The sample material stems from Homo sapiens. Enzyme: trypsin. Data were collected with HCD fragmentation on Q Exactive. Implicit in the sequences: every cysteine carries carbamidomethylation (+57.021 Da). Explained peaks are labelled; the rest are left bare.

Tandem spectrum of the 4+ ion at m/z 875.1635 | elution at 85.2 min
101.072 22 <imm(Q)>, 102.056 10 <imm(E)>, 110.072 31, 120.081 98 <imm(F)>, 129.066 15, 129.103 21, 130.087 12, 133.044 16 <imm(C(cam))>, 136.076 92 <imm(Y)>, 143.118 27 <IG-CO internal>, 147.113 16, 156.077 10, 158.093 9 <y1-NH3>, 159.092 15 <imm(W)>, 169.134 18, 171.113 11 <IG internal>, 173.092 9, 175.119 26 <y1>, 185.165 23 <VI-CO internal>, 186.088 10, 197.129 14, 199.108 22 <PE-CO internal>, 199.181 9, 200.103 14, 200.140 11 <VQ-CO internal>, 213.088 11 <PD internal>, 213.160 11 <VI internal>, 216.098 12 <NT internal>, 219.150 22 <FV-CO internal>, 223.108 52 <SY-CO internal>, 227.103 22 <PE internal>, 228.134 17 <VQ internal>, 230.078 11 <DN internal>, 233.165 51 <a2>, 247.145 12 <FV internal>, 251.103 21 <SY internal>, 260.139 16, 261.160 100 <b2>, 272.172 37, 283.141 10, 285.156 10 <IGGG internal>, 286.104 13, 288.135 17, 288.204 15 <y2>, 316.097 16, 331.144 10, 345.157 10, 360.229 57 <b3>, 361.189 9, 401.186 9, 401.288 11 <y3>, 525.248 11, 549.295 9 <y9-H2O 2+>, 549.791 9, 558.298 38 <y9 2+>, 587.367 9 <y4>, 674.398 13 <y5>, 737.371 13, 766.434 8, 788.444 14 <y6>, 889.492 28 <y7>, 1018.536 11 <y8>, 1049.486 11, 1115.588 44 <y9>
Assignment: LFVIGGGPDDNTCSDK[GG]VQSYDPETNSWLLR
Estimated probability: 0.90
Modifications: a diglycine remnant of ubiquitin on K16
Chemical formula: C151H229N41O53S
Monoisotopic mass: 3496.6205 Da
Precursor error: +1.3 ppm
Matched intensity: 72%
Bond coverage: 11 of 29
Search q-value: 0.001
Source protein: Kelch-like protein 24 (KLHL24, Q6TFL4)
Position in protein: 456-485
Order not fixed by the main ion series: L1-F2, I4-D21